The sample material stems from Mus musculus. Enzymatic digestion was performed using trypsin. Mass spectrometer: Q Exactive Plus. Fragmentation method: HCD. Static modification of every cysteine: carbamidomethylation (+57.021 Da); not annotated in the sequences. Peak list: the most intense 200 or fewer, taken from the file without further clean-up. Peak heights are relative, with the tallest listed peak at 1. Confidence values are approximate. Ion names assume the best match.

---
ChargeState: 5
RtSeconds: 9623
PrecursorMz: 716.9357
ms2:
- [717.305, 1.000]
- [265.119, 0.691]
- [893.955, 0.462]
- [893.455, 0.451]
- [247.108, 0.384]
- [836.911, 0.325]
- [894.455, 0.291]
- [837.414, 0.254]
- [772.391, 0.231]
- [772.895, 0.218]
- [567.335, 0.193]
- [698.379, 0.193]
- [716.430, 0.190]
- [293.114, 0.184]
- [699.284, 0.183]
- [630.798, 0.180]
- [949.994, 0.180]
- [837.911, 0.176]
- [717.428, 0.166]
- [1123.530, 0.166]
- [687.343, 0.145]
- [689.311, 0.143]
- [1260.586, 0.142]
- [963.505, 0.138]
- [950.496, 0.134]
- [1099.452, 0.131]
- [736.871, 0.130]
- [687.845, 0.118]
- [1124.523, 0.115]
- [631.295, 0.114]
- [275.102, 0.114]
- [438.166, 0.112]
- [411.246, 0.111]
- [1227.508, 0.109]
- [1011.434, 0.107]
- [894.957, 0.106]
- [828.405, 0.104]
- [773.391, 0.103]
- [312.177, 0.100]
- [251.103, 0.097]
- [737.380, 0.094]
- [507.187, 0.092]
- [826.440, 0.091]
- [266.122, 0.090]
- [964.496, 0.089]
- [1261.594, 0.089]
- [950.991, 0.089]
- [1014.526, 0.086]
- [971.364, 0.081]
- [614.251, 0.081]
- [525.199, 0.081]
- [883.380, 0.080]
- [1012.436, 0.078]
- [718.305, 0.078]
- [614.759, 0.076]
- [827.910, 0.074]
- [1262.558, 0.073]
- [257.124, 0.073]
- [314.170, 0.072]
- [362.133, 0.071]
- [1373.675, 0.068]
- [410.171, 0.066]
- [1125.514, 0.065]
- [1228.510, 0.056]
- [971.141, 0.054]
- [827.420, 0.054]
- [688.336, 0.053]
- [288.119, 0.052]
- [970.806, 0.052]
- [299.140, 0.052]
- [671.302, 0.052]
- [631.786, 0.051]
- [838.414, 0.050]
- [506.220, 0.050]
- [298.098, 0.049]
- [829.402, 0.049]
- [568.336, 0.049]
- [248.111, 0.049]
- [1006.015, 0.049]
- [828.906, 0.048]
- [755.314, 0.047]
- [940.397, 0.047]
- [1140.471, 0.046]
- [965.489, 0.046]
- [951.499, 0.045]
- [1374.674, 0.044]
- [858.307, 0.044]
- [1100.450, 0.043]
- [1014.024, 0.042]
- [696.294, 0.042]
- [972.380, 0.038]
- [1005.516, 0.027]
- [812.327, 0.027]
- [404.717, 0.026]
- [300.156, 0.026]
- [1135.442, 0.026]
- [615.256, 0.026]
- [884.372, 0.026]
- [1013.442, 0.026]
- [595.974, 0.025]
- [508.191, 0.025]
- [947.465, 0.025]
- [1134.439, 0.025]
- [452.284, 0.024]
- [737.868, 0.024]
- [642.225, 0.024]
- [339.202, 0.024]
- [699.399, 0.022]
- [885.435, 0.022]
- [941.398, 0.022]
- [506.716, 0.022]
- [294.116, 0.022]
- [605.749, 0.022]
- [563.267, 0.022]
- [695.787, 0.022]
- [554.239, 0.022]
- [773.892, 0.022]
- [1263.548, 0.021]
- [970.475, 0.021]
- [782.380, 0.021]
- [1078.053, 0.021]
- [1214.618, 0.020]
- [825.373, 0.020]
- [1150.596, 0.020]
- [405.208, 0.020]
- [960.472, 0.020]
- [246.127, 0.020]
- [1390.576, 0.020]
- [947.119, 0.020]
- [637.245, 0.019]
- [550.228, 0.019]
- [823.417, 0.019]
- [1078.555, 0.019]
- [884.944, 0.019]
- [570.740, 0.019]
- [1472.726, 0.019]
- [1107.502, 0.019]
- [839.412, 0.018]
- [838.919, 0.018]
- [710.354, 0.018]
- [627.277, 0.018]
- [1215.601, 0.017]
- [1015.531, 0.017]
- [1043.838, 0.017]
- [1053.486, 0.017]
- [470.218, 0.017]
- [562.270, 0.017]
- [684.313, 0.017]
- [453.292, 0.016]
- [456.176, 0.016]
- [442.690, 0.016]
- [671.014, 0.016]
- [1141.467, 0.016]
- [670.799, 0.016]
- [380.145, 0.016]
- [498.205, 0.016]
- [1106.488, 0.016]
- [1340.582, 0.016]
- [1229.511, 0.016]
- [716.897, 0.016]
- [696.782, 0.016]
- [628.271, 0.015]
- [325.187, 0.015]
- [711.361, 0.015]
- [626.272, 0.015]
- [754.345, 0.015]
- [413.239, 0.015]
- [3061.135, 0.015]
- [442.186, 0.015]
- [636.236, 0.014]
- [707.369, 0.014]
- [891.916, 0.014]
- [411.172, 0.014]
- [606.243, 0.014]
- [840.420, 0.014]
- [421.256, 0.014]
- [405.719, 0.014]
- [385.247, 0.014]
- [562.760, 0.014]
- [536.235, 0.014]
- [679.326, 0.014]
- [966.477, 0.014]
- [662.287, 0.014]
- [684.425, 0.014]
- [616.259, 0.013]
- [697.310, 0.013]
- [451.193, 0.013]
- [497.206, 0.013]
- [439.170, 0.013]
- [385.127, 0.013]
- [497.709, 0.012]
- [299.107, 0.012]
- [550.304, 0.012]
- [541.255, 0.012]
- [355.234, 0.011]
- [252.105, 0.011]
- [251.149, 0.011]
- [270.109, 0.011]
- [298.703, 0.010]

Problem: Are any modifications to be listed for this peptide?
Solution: No, nothing to report.

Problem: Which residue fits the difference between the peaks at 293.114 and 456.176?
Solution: It works out to 163.062, which fits tyrosine (Y) (residue mass 163.063).

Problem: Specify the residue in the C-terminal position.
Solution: R, that is, arginine.

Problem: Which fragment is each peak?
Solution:
312.18 → y_2+
411.25 → y_3+
567.34 → y_5+
698.38 → y_6+
826.44 → y_7+
963.51 → y_8+
1123.53 → y_9+
562.27 → y_9++
1260.59 → y_10+
630.80 → y_10++
1373.68 → y_11+
687.34 → y_11++
1472.73 → y_12+
736.87 → y_12++
772.39 → y_13++
836.91 → y_14++
893.46 → y_15++
595.97 → y_15+++
949.99 → y_16++
1014.02 → y_17++
1078.05 → y_18++
1214.62 → y_20++
970.48 → y_25+++
293.11 → b_2+
456.18 → b_3+
858.31 → b_7+
550.30 → y_5-NH3+
405.21 → y_7-NH3++
1106.49 → y_9-NH3+
827.91 → y_14-H2O++
828.41 → y_14-NH3++
884.94 → y_15-NH3++
1005.52 → y_17-NH3++
275.10 → b_2-H2O+
438.17 → b_3-H2O+
525.20 → b_4-H2O+
1135.44 → b_10-H2O+
265.12 → a_2+
251.10 → internal-YS
251.15 → internal-LH
257.12 → internal-QQ
270.11 → internal-SEA-H2O
288.12 → internal-SEA
298.10 → internal-HC
300.16 → internal-EAV
314.17 → internal-LEA
355.23 → internal-QIL
362.13 → internal-YSE-H2O
380.15 → internal-YSE
385.13 → internal-SHC
413.24 → internal-LEAV
421.26 → internal-AVLH
252.11 → internal-YS isotope
266.12 → a_2+ isotope
294.12 → b_2+ isotope
439.17 → b_3-H2O+ isotope
568.34 → y_5+ isotope
631.30 → y_10++ isotope
687.85 → y_11++ isotope
772.90 → y_13++ isotope
773.39 → y_13++ 2nd isotope
773.89 → y_13++ 3rd isotope
828.91 → y_14-NH3++ isotope
829.40 → y_14-NH3++ 2nd isotope
837.41 → y_14++ isotope
837.91 → y_14++ 2nd isotope
838.41 → y_14++ 3rd isotope
893.96 → y_15++ isotope
894.46 → y_15++ 2nd isotope
894.96 → y_15++ 3rd isotope
950.50 → y_16++ isotope
950.99 → y_16++ 2nd isotope
951.50 → y_16++ 3rd isotope
970.81 → y_25+++ isotope
971.14 → y_25+++ 2nd isotope
1006.02 → y_17-NH3++ isotope
1014.53 → y_17++ isotope
1078.56 → y_18++ isotope
1261.59 → y_10+ isotope
1374.67 → y_11+ isotope

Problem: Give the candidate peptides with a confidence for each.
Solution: EYYSEADASHCIQQILEAVLHCHQMGVVHR (99%)

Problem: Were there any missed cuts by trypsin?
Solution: No site was missed.

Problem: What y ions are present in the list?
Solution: y2, y3, y5, y6, y7, y8, y9, y10, y11, y12, y13, y14, y15, y16, y17, y18, y20 and y25.

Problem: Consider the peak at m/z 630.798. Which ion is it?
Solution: The ion observed at m/z 630.798 is y_10++. It represents the last 10 residues (HCHQMGVVHR), charge 2+.

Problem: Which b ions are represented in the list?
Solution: b2, b3 and b7.